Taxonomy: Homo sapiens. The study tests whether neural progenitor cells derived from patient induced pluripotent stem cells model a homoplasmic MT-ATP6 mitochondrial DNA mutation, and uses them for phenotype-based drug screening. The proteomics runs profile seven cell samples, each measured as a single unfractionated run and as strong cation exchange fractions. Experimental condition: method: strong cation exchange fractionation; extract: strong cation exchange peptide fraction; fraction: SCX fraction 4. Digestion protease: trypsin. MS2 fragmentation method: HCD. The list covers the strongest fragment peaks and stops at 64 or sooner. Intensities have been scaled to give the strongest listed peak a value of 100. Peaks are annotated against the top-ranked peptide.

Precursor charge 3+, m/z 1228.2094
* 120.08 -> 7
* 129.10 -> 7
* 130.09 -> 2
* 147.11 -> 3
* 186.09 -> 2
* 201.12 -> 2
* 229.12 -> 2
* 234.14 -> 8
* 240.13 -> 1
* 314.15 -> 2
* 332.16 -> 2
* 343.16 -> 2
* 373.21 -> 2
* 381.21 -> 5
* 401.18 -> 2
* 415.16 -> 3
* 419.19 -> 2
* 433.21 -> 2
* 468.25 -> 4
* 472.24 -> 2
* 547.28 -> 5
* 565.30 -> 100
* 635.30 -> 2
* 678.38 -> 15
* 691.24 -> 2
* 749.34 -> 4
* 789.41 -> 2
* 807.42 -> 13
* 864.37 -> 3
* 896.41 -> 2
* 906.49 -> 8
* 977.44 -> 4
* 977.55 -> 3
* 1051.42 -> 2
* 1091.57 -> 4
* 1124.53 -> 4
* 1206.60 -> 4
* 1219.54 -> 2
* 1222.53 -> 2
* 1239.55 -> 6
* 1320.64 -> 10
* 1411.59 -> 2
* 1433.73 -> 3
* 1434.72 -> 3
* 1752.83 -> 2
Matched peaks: y5 (565.30) | y6 (678.38) | y7 (807.42) | y12 (1320.64) | y8 (906.49) | y2 (234.14) | y1-H2O (129.10) | imm(F) (120.08) | b10 (1239.55) | y5-H2O (547.28) | y3 (381.21) | y10 (1091.57) | b6 (749.34) | y11 (1206.60) | b9 (1124.53) | y4 (468.25) | y1 (147.11) | b7 (864.37) | y13 (1433.73) | NDNA internal (415.16) | y1-NH3 (130.09) | NA internal (186.09) | b19++ (1051.42) | PSFS internal (419.19) | PSF-H2O internal (314.15) | b4 (472.24) | b2 (229.12) | PSF internal (332.16) | y16 (1752.83) | a2 (201.12) | y7-H2O (789.41) | b5 (635.30) | NDL internal (343.16) | b10-NH3 (1222.53) | b12 (1411.59) | LFDG internal (433.21)
Candidates: {"VEKDYNDLFDGDDMSNAGDFLNDNAVEIPSFSK with an M+1 precursor": 0.85}
Bonds covered: 22 of 32
Organism: Homo sapiens
Residues whose order the peaks leave open: V1-E2, K3-D4, L8-F9, G11-D12, D13-A17, G18-D19, N24-A25